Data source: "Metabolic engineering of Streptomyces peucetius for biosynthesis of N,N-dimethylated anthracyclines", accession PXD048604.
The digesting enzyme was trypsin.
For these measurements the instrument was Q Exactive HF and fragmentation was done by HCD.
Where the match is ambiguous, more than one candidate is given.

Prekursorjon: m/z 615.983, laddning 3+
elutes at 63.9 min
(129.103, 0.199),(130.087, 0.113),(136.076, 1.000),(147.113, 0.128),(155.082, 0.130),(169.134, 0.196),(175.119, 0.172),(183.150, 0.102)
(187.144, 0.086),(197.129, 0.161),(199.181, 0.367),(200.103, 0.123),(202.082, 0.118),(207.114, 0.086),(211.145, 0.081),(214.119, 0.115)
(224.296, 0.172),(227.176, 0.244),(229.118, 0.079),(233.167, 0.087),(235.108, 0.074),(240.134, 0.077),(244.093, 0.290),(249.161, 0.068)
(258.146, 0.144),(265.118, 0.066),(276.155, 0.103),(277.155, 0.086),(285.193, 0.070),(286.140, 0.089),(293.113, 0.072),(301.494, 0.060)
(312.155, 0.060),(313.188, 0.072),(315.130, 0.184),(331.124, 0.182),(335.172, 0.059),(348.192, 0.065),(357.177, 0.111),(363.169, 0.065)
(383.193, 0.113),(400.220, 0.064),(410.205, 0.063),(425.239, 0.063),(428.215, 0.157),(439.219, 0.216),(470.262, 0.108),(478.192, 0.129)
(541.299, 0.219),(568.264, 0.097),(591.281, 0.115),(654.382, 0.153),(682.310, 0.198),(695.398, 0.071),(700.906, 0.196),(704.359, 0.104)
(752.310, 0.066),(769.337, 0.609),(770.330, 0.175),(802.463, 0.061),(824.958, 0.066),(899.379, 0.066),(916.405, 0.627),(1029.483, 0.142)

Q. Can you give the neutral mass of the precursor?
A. Multiplying (m/z − 1.00728) by 3 gives a neutral mass of 1844.927 Da.

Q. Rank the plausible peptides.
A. ILLDGAAYLFSNEYEK
Posterior probability: 0.99

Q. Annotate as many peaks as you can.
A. 129.103 y1-H2O+ | 130.087 y1-NH3+ | 136.076 imm(Y) | 147.113 y1+ | 199.181 a2+ | 200.103 internal-GAA | 202.082 internal-SN | 207.114 internal-AY-CO | 227.176 b2+ | 229.118 internal-LD | 235.108 internal-AY | 244.093 internal-NE | 249.161 internal-YL-CO | 258.146 y2-H2O+ | 265.118 internal-EY-CO | 276.155 y2+ | 277.155 internal-YL | 286.140 internal-LDG | 293.113 internal-EY | 315.130 internal-DGAA | 331.124 internal-SNE | 348.192 internal-AYL | 357.177 internal-LDGA | 363.169 internal-GAAY | 439.219 y3+ | 478.192 internal-FSNE | 568.264 y4+ | 654.382 b7+ | 682.310 y5+ | 752.310 y6-NH3+ | 769.337 y6+ | 899.379 y7-NH3+ | 916.405 y7+ | 1029.483 y8+